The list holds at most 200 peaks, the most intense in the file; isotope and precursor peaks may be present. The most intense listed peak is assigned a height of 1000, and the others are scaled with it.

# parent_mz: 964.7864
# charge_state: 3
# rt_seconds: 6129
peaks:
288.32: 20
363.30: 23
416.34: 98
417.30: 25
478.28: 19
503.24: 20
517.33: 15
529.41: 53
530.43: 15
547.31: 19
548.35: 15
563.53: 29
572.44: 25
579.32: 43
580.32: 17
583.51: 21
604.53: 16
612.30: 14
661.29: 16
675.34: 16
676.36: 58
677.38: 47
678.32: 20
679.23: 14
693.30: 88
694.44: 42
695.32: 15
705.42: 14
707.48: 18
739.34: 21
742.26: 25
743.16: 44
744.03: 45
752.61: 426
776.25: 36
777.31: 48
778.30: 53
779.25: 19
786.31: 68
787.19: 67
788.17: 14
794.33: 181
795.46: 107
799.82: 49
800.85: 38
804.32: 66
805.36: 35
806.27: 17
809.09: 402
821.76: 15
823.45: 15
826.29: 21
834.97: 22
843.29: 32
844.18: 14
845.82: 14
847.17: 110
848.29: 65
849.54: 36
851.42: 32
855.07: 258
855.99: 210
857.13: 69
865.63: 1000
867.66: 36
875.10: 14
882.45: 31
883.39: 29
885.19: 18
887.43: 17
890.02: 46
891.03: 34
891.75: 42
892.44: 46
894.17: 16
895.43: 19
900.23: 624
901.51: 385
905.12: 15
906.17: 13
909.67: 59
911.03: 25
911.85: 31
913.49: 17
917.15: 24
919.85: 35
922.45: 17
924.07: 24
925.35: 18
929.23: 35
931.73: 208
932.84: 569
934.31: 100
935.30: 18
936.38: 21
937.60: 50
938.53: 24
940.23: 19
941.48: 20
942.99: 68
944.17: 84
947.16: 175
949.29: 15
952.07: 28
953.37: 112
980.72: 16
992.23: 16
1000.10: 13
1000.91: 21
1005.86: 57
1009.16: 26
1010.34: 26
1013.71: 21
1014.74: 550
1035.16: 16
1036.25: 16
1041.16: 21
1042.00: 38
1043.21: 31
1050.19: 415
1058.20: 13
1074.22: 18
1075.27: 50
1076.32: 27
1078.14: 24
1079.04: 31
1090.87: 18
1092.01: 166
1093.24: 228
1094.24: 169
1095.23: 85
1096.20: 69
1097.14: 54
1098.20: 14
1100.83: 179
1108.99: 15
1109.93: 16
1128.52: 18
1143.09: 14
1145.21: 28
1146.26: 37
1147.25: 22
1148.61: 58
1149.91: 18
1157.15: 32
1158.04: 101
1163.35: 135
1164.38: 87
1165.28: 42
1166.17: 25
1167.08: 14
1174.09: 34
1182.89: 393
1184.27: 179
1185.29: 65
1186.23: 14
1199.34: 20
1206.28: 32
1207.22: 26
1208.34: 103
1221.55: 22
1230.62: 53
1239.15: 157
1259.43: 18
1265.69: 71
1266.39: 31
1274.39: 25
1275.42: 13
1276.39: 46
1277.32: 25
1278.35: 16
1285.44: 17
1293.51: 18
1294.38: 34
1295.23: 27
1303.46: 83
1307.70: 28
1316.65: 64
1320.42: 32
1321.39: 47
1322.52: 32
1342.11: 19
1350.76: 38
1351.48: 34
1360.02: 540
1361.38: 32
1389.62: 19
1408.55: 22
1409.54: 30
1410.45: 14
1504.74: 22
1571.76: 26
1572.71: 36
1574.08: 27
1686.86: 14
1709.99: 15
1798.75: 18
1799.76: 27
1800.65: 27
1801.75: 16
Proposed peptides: {"[TMT6plex]-NHEESSETMNDLLAQVATNTDTSR": "99%"}
Chemical formula: C113[13C]4H191N34[15N]O48S
Calculated monoisotopic mass: 2891.3406 Da
Precursor error: -1.1 ppm
Matched intensity: 35%
Cleavages seen: 13 of 23
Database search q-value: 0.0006
Protein match: AP-1 complex subunit gamma-like 2 (AP1G2, O75843)
Protein positions: 260-283
Organism: Homo sapiens
Precursor neutral mass: 2891.337 Da
Order taken from the database: N1-E4, S6-M9, D11-L12, A14-V16, T22-S23
Assignments:
363.30: y3+
579.32: y5+
580.32: y5+ isotope
693.30: y6+
694.44: y6+ isotope
739.34: b4+
752.61: b11++ or y14++
794.33: y7+
795.46: y7+ isotope
809.09: b12++
826.29: b5+
865.63: b13++
1014.74: b16++
1050.19: b17++
1092.01: b18-NH3++ or b18-H2O++
1100.83: b18++
1158.04: b19++
1163.35: y11+
1164.38: y11+ isotope
1208.34: b20++
1274.39: b9+
1275.42: b9+ isotope
1360.02: b23++
1504.74: y14+

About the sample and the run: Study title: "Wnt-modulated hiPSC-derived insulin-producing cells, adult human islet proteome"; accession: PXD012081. The sample was sourced from Homo sapiens. The sample: run type: fraction series; material: hiPSC-derived pancreatic endocrine cells and adult pancreatic islets (mixed in TMT pool); extract: basic pH reversed-phase peptide fraction. Protease used: trypsin. Note that the data were acquired on Orbitrap Fusion with CID fragmentation. Fragments were measured at unit resolution, so match them within 0.5 m/z.